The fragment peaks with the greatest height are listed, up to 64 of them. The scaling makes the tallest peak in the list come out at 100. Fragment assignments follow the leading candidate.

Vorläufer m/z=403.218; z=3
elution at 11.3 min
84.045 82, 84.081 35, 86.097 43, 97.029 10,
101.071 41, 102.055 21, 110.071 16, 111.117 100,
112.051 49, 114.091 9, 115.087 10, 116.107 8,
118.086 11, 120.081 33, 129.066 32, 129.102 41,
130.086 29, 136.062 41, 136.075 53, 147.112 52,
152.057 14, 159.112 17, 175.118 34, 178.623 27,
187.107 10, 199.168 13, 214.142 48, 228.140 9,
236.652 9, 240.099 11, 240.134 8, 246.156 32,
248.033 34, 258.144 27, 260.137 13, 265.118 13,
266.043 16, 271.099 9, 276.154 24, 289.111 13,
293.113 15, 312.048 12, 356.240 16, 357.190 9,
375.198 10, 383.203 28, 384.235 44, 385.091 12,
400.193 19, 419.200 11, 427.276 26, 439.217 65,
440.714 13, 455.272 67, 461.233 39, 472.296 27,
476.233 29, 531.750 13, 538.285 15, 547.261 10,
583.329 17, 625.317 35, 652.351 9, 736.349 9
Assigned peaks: 147.112 (y1), 276.154 (y2), 439.217 (y3), 538.285 (y4), 625.317 (y5), 384.235 (b4), 455.272 (b5), 228.140 (b5 2+), 583.329 (b6), 129.102 (y1-H2O), 130.086 (y1-NH3), 258.144 (y2-H2O), 736.349 (y6-NH3), 120.081 (b2-NH3 2+), 652.351 (b7-H2O), 356.240 (a4), 427.276 (a5), 84.045 (immonium E-H2O), 84.081 (immonium K-NH3), 101.071 (immonium Q), 102.055 (immonium E), 136.075 (immonium Y)
Plausible peptides:
1) VRGAAQSVYEK (99%)
Modified residues: none
Calculated mass: 1206.6357 Da
Cleavages seen: 7 of 10
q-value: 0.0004
Precursor neutral mass: 1206.632 Da
Residues whose order the peaks leave open: V1-A4

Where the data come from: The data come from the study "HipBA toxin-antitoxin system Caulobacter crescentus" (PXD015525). The sample was taken from Caulobacter vibrioides NA1000. Sample conditions: strain: NA1000; material: cells; genotype: wild type; time: exponential phase; medium: PYE; extract: SCX fraction, IMAC phosphopeptide enrichment. The sample was digested using trypsin. Instrument used: Q Exactive. Fragmentation used: HCD.